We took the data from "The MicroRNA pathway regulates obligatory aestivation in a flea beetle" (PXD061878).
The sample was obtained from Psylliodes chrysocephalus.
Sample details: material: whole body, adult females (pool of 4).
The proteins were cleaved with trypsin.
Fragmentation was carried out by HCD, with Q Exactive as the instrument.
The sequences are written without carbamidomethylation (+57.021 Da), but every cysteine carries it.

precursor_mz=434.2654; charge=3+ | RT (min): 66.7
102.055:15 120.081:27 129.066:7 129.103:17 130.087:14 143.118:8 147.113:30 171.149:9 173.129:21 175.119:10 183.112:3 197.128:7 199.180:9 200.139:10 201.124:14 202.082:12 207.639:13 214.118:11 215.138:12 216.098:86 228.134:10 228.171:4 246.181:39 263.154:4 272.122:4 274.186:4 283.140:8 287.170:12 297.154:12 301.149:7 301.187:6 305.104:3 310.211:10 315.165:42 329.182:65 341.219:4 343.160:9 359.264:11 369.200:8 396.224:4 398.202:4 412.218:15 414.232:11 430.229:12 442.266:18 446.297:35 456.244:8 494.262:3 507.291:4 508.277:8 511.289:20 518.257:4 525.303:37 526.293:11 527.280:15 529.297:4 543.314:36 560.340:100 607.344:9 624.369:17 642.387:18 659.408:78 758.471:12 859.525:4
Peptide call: TNIITVVNSLVK
P(correct): 0.99
PTMs: none; Mass error: -1.4 ppm; Cleavages seen: 10 of 11; Species: Psylliodes chrysocephalus; Order taken from the database: T1-N2
Peak annotations:
- 129.103: y1-H2O
- 130.087: y1-NH3
- 147.113: y1
- 173.129: internal-TV-CO
- 183.112: internal-TV-H2O
- 200.139: internal-NI-CO
- 201.124: internal-TV
- 202.082: internal-NS
- 214.118: internal-VN
- 215.138: y4-NH3++
- 216.098: b2
- 228.134: internal-NI
- 228.171: y2-H2O
- 246.181: y2
- 283.140: internal-VNS-H2O
- 297.154: internal-NSL-H2O
- 301.149: internal-VNS
- 301.187: a3
- 315.165: internal-NSL
- 329.182: b3
- 341.219: internal-NII
- 359.264: y3
- 414.232: internal-TVVN
- 442.266: b4
- 446.297: y4
- 525.303: b5-H2O
- 543.314: b5
- 560.340: y5
- 624.369: b6-H2O
- 642.387: b6
- 659.408: y6
- 758.471: y7
- 859.525: y8